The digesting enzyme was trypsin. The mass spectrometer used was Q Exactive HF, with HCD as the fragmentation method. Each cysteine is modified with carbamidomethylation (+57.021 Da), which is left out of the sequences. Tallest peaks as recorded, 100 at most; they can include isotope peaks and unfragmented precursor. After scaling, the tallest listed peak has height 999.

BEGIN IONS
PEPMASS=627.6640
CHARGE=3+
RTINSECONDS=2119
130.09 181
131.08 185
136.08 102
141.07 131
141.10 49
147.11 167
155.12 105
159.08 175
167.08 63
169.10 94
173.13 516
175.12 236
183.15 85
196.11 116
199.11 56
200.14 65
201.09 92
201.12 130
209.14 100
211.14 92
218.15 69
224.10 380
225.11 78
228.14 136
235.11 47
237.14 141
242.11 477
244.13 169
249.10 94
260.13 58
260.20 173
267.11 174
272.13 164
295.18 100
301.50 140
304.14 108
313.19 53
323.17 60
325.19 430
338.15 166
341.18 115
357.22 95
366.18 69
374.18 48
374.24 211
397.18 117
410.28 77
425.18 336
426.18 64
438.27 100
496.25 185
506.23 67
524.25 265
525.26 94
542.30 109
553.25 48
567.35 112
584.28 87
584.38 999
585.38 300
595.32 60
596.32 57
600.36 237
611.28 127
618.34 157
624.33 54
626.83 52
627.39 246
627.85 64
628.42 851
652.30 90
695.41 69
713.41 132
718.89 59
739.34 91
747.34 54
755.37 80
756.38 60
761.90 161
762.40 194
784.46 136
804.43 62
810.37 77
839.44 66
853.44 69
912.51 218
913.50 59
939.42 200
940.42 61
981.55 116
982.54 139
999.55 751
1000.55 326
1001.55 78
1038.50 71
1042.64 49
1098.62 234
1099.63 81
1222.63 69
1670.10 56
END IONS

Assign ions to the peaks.
130.09 → y1-NH3
131.08 → a2
141.07 → b2-H2O
147.11 → y1
159.08 → b2
173.13 → int TV-CO
183.15 → int PL-CO
200.14 → int LN-CO
201.09 → int AE
201.12 → int TV
209.14 → int HV-CO
211.14 → int PL
228.14 → int LN
237.14 → int HV
242.11 → b3-H2O
244.13 → int VSG
249.10 → int EH-H2O
260.13 → b3
260.20 → y2
267.11 → int EH
272.13 → int AAE
325.19 → int PLN
338.15 → int AEH
341.18 → b4-H2O
357.22 → y6^2
366.18 → int EHV
374.24 → y3
425.18 → int SAEH
567.35 → y5-NH3
584.38 → y5
585.38 → y5 iso1
618.34 → y12^2
695.41 → y6-H2O
713.41 → y6
761.90 → y15^2
762.40 → y15^2 iso1
784.46 → y7
853.44 → y17-NH3^2
912.51 → y9
981.55 → y10-H2O
999.55 → y10
1000.55 → y10 iso1
1001.55 → y10 iso2
1098.62 → y11
1099.63 → y11 iso1

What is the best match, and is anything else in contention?
GTTVSAEHVSGAAEPLNLK
Match probability: 99%

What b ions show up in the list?
b2 and b3.

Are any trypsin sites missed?
No missed cleavages.

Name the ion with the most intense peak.
At m/z 584.38 the ion is y5, which denotes the last 5 residues (PLNLK), charge 1+.